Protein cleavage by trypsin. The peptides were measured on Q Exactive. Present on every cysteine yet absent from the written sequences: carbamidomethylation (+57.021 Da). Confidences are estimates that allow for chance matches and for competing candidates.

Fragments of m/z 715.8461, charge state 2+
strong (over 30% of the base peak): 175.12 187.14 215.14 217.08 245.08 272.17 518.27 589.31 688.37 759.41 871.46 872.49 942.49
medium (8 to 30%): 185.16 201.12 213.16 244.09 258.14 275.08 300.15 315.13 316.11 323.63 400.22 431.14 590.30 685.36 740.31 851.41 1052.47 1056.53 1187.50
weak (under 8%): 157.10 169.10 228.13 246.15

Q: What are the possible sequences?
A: {"DEADQLAVASQQR": 0.99}

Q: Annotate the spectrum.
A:
- 175.12: y1
- 217.08: a2
- 244.09: DQ internal
- 245.08: b2
- 258.14: VAS internal
- 315.13: ADQ internal
- 316.11: b3
- 431.14: b4
- 518.27: y4
- 589.31: y5
- 688.37: y6
- 759.41: y7
- 872.49: y8